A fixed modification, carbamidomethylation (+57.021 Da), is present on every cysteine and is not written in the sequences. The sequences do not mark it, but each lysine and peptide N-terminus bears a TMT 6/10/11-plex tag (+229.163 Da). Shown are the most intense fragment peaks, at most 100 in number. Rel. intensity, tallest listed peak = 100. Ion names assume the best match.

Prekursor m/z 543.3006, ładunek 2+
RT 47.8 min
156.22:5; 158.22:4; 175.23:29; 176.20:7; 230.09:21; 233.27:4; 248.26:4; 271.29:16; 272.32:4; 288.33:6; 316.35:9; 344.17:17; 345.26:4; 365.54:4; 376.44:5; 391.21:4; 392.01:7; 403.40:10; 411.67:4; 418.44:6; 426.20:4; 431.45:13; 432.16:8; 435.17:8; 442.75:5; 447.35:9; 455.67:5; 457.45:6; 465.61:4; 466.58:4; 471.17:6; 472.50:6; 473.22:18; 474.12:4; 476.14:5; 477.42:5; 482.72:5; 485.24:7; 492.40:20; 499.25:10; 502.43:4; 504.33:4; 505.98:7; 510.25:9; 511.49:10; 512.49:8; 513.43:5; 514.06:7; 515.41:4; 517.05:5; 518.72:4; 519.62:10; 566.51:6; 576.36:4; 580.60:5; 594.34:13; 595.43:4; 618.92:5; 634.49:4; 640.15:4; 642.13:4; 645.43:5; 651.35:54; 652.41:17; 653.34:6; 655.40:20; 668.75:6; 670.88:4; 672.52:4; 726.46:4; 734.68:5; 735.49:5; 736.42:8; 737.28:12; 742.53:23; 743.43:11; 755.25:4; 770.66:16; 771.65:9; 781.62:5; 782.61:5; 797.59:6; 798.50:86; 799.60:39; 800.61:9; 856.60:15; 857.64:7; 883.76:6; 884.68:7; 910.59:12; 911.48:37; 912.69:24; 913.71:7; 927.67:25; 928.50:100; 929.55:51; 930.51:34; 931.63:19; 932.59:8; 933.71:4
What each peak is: 175.23: y1 | 288.33: y2 | 492.40: y4 | 655.40: y5 | 742.53: y6 | 344.17: b1 | 431.45: b2 | 594.34: b3 | 651.35: b4 | 798.50: b5 | 911.48: b6 | 271.29: y2-NH3 | 576.36: b3-H2O | 316.35: a1 | 403.40: a2 | 595.43: b3 iso1 | 652.41: b4 iso1 | 743.43: y6 iso1 | 799.60: b5 iso1
Match: NSYGFLR 99%
Modifications: only the fixed ones
Chemical formula: C47[13C]4H77N12[15N]O13
Precursor error: -0.2 ppm
Species: Pelagomonas calceolata
Neutral mass: 1084.587 Da

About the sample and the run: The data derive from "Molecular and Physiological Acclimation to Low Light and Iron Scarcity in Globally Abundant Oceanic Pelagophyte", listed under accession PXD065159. Taxon: Pelagomonas calceolata. Experimental condition: strain: CCMP1756; material: cells; medium: Aquil synthetic seawater; mixed conditions: iron replete, deplete and resupply at high and low light, day and night, plus pooled reference; fraction: 3. Proteins were subjected to digestion with trypsin. The spectra come from LTQ Orbitrap Velos, and fragmentation was by CID. Expect fragment mass errors of up to 0.5 m/z.